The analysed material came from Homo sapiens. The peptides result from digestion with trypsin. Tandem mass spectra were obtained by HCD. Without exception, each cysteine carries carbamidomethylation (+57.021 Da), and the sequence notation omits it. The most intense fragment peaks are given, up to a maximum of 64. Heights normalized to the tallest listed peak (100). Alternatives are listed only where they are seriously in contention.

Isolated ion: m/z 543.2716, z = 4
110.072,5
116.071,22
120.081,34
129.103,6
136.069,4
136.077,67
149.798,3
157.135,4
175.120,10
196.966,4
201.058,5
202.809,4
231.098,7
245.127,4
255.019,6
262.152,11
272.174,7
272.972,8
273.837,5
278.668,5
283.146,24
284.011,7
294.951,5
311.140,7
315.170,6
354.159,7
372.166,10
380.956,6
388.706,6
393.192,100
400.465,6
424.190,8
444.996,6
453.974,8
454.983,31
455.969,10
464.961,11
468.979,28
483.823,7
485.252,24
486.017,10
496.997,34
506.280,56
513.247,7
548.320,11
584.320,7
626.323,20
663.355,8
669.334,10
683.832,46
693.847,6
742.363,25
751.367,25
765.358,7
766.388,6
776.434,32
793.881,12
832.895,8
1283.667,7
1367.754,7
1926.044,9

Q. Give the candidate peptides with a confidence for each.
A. FSHLVGYGARYYSYLMSR
Reliability: very high

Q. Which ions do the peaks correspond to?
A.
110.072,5 imm. H
116.071,22 none
120.081,34 imm. F
129.103,6 none
136.069,4 none
136.077,67 imm. Y
149.798,3 none
157.135,4 none
175.120,10 y1
196.966,4 none
201.058,5 none
202.809,4 none
231.098,7 none
245.127,4 y2-NH3
255.019,6 none
262.152,11 y2
272.174,7 none
272.972,8 none
273.837,5 none
278.668,5 none
283.146,24 none
284.011,7 none
294.951,5 none
311.140,7 none
315.170,6 none
354.159,7 b3-H2O
372.166,10 b3
380.956,6 none
388.706,6 none
393.192,100 y3
400.465,6 none
424.190,8 none
444.996,6 none
453.974,8 none
454.983,31 none
455.969,10 none
464.961,11 none
468.979,28 none
483.823,7 none
485.252,24 b4
486.017,10 none
496.997,34 none
506.280,56 y4
513.247,7 none
548.320,11 none
584.320,7 b5
626.323,20 b11^2+
663.355,8 none
669.334,10 y5
683.832,46 y11^2+
693.847,6 none
742.363,25 b13-H2O^2+
751.367,25 b13^2+
765.358,7 y12^2+
766.388,6 none
776.434,32 none
793.881,12 y13^2+
832.895,8 b14^2+
1283.667,7 none
1367.754,7 none
1926.044,9 none